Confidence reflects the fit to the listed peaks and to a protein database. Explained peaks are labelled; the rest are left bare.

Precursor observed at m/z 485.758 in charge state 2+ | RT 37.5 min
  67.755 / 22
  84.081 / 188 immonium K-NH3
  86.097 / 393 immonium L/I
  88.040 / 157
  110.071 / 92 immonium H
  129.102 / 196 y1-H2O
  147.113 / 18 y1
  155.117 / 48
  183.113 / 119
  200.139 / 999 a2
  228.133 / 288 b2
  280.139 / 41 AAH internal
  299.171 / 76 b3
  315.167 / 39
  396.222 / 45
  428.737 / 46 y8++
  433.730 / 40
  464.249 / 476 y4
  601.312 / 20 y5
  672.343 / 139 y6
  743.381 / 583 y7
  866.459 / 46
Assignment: NLAAHPGYK
Posterior probability: 99%
Not ruled out: nothing close
Monoisotopic mass: 969.5032 Da | Explained intensity: 87% | Backbone bonds with an ion: 6 of 8 | Protein match: Heme/hemin ABC transporter, periplasmic heme/hemin-binding protein (PP_4689, Q88DX9) | Protein's organism: Pseudomonas putida | Residues the ladder does not order: P6-Y8

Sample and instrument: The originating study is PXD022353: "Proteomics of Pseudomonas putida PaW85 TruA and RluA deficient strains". organism=Pseudomonas putida KT2440. Sample conditions: strain: PaW85 (KT2440 isogenic); material: whole cells; genotype: truA deletion; medium: M9 glucose + casamino acids; time: mid-log phase. Cleaved with trypsin. Mass spectrometer used: LTQ Orbitrap XL.